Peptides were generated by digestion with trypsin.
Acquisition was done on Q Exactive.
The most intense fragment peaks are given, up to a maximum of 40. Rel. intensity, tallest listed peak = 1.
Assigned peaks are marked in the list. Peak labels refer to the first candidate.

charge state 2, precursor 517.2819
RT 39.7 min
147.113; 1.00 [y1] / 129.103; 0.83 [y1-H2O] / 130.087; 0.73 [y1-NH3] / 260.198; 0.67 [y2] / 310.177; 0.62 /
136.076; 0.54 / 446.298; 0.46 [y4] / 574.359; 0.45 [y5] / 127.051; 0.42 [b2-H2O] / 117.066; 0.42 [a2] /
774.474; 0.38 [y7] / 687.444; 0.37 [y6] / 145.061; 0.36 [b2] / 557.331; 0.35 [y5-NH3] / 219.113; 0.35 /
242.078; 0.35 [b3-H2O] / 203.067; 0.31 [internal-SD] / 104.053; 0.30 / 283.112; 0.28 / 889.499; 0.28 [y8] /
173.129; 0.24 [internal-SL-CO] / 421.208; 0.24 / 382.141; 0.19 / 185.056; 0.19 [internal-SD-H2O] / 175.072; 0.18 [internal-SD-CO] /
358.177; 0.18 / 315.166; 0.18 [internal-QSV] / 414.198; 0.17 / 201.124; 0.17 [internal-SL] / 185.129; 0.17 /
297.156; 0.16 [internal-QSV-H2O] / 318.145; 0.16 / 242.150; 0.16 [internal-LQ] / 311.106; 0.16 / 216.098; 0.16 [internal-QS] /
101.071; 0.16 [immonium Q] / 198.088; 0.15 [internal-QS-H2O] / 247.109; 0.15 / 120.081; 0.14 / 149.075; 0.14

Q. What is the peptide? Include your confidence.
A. GSDSLQSVLK (99%)

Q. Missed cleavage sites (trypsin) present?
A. No, none.

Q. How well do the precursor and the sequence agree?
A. The calculated m/z is 517.2798, so the error is +4.0 ppm.

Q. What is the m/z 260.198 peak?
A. m/z: 260.198 | Ion: y2 | Description: the last 2 residues (LK), charge 1+

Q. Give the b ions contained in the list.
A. b2.